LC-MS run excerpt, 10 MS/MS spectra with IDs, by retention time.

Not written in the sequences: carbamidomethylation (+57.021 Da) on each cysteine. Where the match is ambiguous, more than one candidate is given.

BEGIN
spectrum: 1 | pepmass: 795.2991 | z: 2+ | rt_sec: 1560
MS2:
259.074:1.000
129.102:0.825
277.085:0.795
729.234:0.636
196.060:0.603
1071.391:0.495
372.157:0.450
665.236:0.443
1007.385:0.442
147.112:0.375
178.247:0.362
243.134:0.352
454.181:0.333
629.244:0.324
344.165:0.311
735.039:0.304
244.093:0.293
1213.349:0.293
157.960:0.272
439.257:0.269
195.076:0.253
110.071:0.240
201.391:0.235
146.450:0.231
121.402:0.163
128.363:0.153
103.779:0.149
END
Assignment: EM[Oxidation]LENEVCDCM[Oxidation]K
Confidence: 0.90
Not ruled out: none close
Elemental formula: C60H100N16O26S4
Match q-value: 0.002
Ions assigned: [(129.102, "y1-H2O"), (147.112, "y1"), (259.074, "b2-H2O"), (277.085, "b2"), (372.157, "b3-H2O"), (454.181, "y3"), (665.236, "y5-CH4SO"), (729.234, "y5"), (1007.385, "y8-CH4SO"), (1071.391, "y8")]

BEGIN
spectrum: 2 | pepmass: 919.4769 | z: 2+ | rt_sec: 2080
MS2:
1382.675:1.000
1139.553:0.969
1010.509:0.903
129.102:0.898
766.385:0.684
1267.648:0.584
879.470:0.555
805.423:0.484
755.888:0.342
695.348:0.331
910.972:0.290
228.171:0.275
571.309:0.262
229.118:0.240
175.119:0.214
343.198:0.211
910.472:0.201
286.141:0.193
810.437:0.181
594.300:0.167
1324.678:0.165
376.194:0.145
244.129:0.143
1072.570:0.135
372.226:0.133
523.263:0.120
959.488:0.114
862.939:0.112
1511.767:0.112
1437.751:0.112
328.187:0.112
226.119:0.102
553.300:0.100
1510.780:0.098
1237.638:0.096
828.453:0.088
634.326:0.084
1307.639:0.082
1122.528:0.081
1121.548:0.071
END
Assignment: LDVKDKEMLATAFSNR
Confidence: 0.99
Not ruled out: none close
Elemental formula: C79H132N22O26S
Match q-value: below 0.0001
Ions assigned: [(175.119, "y1"), (228.171, "int VK"), (229.118, "b2"), (244.129, "int KD"), (328.187, "b3"), (343.198, "int DVK"), (372.226, "int KDK"), (376.194, "y3"), (523.263, "y4"), (553.300, "b5-H2O"), (571.309, "b5"), (594.300, "y5"), (634.326, "y11 2+"), (695.348, "y6"), (755.888, "y13 2+"), (766.385, "y7"), (805.423, "y14 2+"), (810.437, "b7-H2O"), (828.453, "b7"), (862.939, "y15 2+"), (879.470, "y8"), (910.472, "p-H2O 2+"), (910.972, "p-NH3 2+"), (959.488, "b8"), (1010.509, "y9"), (1072.570, "b9"), (1121.548, "y10-H2O"), (1122.528, "y10-NH3"), (1139.553, "y10"), (1267.648, "y11"), (1382.675, "y12"), (1510.780, "y13")]

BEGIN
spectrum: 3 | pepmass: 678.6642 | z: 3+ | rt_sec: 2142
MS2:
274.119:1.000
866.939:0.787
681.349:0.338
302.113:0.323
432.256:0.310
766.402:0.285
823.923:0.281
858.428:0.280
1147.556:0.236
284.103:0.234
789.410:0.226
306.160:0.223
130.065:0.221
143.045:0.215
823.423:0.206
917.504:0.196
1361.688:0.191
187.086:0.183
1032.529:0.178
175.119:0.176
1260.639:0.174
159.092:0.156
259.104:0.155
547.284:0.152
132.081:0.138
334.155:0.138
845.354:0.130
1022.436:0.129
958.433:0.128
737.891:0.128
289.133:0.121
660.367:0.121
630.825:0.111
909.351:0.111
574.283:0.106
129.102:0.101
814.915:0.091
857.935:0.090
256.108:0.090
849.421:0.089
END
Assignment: DWSNGLTLDDKEIDKER
Confidence: 0.99
Not ruled out: none close
Elemental formula: C86H136N24O33
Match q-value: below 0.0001
Ions assigned: [(159.092, "imm. W"), (175.119, "y1"), (259.104, "int SNG"), (274.119, "a2"), (284.103, "b2-H2O"), (302.113, "b2"), (432.256, "y3"), (547.284, "y4"), (574.283, "y9 2+"), (630.825, "y10 2+"), (660.367, "y5"), (681.349, "y11 2+"), (737.891, "y12 2+"), (766.402, "y13 2+"), (789.410, "y6"), (814.915, "y14-NH3 2+"), (823.423, "y14 2+"), (823.923, "y14 2+ M+1"), (857.935, "y15-H2O 2+"), (858.428, "y15-NH3 2+"), (866.939, "y15 2+"), (917.504, "y7"), (1032.529, "y8"), (1147.556, "y9"), (1260.639, "y10"), (1361.688, "y11")]

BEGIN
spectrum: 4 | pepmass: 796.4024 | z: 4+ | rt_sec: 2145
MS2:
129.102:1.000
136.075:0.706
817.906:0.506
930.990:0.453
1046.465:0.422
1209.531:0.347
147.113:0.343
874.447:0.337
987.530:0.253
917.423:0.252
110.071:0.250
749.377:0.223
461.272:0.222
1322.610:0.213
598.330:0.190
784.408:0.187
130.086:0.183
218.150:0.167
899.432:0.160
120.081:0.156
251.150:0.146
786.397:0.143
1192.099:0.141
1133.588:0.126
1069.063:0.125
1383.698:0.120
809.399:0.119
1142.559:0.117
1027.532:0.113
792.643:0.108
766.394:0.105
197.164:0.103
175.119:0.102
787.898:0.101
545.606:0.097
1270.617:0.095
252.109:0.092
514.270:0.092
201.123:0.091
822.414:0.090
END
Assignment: KIESENTDEYIILHNIQDKDWHSGVAK
Confidence: 0.99
Not ruled out: none close
Elemental formula: C140H216N38O47
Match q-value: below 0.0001
Taxon: Prevotella intermedia
Ions assigned: [(110.071, "imm. H"), (129.102, "y1-H2O"), (130.086, "y1-NH3"), (136.075, "imm. Y"), (147.113, "y1"), (201.123, "y2-NH3"), (218.150, "y2"), (251.150, "int LH"), (252.109, "int HN"), (461.272, "y5"), (514.270, "y9 2+"), (545.606, "y14 3+"), (598.330, "y6"), (749.377, "y13 2+"), (766.394, "y7-H2O"), (784.408, "y7"), (809.399, "y14-NH3 2+"), (817.906, "y14 2+"), (874.447, "y15 2+"), (899.432, "y8"), (917.423, "b8"), (930.990, "y16 2+"), (987.530, "y17 2+"), (1027.532, "y9"), (1046.465, "b9"), (1069.063, "y18 2+"), (1133.588, "y19 2+"), (1142.559, "y10"), (1209.531, "b10"), (1270.617, "y11"), (1322.610, "b11"), (1383.698, "y12")]

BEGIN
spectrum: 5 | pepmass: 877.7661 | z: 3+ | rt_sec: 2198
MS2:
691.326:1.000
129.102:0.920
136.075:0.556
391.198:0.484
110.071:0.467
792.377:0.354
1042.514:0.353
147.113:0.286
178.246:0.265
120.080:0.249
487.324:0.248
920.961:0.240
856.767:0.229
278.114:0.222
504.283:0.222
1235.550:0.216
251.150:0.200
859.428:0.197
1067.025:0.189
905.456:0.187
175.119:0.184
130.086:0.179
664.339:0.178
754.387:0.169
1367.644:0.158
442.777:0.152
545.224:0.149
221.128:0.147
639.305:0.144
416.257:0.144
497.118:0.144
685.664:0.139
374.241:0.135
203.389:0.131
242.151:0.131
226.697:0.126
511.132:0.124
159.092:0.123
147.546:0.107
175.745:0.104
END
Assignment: KVEDM[Oxidation]TASEVEIQLHLTPGTSSDK
Confidence: 0.90
Not ruled out: none close
Elemental formula: C110H183N29O43S
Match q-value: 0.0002
Ions assigned: [(110.071, "imm. H"), (129.102, "y1-H2O"), (130.086, "y1-NH3"), (147.113, "y1"), (691.326, "y7"), (754.387, "y14-H2O 2+"), (792.377, "y8"), (905.456, "y9"), (920.961, "y17 2+"), (1042.514, "y10"), (1235.550, "b11")]

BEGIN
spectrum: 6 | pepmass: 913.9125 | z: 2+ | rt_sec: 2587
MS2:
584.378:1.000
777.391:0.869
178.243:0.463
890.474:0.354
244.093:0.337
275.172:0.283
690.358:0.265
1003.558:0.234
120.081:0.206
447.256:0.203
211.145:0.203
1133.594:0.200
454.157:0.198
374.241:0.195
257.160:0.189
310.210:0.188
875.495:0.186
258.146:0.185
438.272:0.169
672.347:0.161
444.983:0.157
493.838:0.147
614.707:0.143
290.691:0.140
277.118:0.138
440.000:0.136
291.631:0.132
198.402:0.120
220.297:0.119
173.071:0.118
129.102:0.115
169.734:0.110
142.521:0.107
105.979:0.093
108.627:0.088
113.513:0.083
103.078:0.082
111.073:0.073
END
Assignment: GDDQMFEEYQPLVQK
Confidence: 0.90
Not ruled out: none close
Elemental formula: C80H119N19O28S
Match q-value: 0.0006
Taxon: Prevotella intermedia
Ions assigned: [(120.081, "imm. F"), (129.102, "y1-H2O"), (257.160, "y2-H2O"), (258.146, "y2-NH3"), (275.172, "y2"), (374.241, "y3"), (438.272, "int QPLV"), (584.378, "y5"), (875.495, "y7"), (1133.594, "y9")]

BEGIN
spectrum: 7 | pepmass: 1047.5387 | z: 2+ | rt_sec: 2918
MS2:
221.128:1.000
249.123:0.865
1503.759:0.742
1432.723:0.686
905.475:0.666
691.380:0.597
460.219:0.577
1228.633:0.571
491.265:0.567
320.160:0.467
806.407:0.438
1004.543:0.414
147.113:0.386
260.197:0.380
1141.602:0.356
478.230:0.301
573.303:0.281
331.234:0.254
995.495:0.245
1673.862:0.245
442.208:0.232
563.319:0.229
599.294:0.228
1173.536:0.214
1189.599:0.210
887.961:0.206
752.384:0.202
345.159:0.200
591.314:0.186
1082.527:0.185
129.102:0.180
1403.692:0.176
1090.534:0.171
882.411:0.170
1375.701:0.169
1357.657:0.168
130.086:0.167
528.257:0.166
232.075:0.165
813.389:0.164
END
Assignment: TFATGIAGFSHVVDSICAIK
Confidence: 0.99
Not ruled out: none close
Elemental formula: C94H148N24O28S
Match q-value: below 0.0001
Ions assigned: [(129.102, "y1-H2O"), (130.086, "y1-NH3"), (147.113, "y1"), (221.128, "a2"), (232.075, "int CA"), (249.123, "b2"), (260.197, "y2"), (320.160, "b3"), (331.234, "y3"), (345.159, "int ICA"), (460.219, "b5-H2O"), (478.230, "b5"), (491.265, "y4"), (563.319, "a6"), (573.303, "b6-H2O"), (591.314, "b6"), (691.380, "y6"), (752.384, "y14 2+"), (806.407, "y7"), (887.961, "y17 2+"), (905.475, "y8"), (1004.543, "y9"), (1090.534, "b11"), (1141.602, "y10"), (1189.599, "b12"), (1228.633, "y11"), (1375.701, "y12"), (1403.692, "b14"), (1432.723, "y13"), (1503.759, "y14"), (1673.862, "y16")]

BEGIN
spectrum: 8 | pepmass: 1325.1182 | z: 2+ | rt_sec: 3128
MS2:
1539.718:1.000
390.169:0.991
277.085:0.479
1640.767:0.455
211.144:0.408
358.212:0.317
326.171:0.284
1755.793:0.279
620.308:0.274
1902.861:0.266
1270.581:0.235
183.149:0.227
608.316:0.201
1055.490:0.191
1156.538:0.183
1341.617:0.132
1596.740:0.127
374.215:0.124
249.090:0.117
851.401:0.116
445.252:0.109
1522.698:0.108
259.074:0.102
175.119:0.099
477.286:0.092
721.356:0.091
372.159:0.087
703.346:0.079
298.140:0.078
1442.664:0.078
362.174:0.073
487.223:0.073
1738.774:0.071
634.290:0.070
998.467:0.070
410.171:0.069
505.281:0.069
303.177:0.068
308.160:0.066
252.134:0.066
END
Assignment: M[Oxidation]EIPLFFDTPTANTGFNEYAAQR
Confidence: 0.99
Not ruled out: none close
Elemental formula: C119H173N29O38S
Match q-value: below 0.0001
Ions assigned: [(175.119, "y1"), (183.149, "int IP-CO"), (211.144, "int IP"), (249.090, "a2"), (259.074, "b2-H2O"), (277.085, "b2"), (303.177, "y2"), (326.171, "b3-CH4SO"), (358.212, "int PLF"), (362.174, "a3"), (372.159, "b3-H2O"), (374.215, "y3"), (390.169, "b3"), (410.171, "int FFD"), (445.252, "y4"), (487.223, "b4"), (505.281, "int PLFF"), (608.316, "y5"), (620.308, "int PLFFD"), (721.356, "int PLFFDT"), (851.401, "y7"), (998.467, "y8"), (1055.490, "y9"), (1156.538, "y10"), (1270.581, "y11"), (1341.617, "y12"), (1442.664, "y13"), (1522.698, "y14-NH3"), (1539.718, "y14"), (1640.767, "y15"), (1738.774, "y16-NH3"), (1755.793, "y16"), (1902.861, "y17")]

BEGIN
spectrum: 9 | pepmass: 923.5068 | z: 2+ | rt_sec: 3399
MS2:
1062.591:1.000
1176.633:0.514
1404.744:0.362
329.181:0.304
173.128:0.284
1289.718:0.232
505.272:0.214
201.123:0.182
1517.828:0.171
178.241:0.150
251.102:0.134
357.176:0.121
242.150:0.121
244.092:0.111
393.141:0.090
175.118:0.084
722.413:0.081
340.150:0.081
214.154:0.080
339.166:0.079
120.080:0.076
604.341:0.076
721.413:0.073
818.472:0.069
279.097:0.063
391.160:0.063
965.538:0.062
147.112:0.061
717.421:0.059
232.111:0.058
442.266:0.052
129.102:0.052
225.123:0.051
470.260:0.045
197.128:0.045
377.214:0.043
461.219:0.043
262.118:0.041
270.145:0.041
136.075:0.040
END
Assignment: SIQIDLNPFTLVGATTR
Confidence: 0.99
Not ruled out: none close
Elemental formula: C82H136N22O26
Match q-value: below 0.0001
Taxon: Prevotella intermedia
Ions assigned: [(120.080, "imm. F"), (173.128, "a2"), (175.118, "y1"), (201.123, "b2"), (214.154, "int IQ-CO"), (242.150, "int IQ"), (329.181, "b3"), (357.176, "int QID"), (377.214, "y3"), (442.266, "b4"), (470.260, "int IQID"), (505.272, "y5"), (604.341, "y6"), (717.421, "y7"), (818.472, "y8"), (965.538, "y9"), (1062.591, "y10"), (1176.633, "y11"), (1289.718, "y12"), (1404.744, "y13"), (1517.828, "y14")]

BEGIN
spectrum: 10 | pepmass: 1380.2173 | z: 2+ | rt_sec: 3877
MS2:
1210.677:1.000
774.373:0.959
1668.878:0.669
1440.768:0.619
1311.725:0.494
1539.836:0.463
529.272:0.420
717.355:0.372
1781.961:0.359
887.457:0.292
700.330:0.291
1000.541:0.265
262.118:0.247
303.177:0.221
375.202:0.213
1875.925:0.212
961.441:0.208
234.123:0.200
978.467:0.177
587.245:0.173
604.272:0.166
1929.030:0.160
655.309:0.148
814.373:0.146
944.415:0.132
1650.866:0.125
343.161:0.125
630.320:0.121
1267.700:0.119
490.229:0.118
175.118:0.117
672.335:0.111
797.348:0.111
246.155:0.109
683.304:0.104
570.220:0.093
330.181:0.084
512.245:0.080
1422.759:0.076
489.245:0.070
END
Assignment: NFLDNLNFIEVETPILIGSTPEGAR
Confidence: 0.99
Not ruled out: none close
Elemental formula: C124H195N31O40
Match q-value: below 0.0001
Taxon: Prevotella intermedia
Ions assigned: [(175.118, "y1"), (234.123, "a2"), (246.155, "y2"), (262.118, "b2"), (303.177, "y3"), (343.161, "int LDN"), (375.202, "b3"), (489.245, "int NLNF"), (490.229, "b4"), (512.245, "y5-NH3"), (529.272, "y5"), (587.245, "b5-NH3"), (604.272, "b5"), (630.320, "y6"), (700.330, "b6-NH3"), (717.355, "b6"), (774.373, "y8"), (814.373, "b7-NH3"), (887.457, "y9"), (961.441, "b8-NH3"), (978.467, "b8"), (1000.541, "y10"), (1210.677, "y12"), (1311.725, "y13"), (1422.759, "y14-H2O"), (1440.768, "y14"), (1539.836, "y15"), (1650.866, "y16-H2O"), (1668.878, "y16"), (1781.961, "y17"), (1929.030, "y18")]

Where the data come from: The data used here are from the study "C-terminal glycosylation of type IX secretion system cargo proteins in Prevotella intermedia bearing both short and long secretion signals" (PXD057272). Sample species: Prevotella intermedia ATCC 25611 = DSM 20706. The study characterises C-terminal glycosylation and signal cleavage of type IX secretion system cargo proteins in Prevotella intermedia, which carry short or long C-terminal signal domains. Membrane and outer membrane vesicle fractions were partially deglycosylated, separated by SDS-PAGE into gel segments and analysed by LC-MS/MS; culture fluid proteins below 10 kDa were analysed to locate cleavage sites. Recorded for this sample: strain: ATCC 25611; medium: brain-heart infusion and tryptic soy broth with hemin, vitamin K and cysteine; time: 24 h growth. Protease for the digest: trypsin. Acquisition instrument: Orbitrap Fusion Lumos.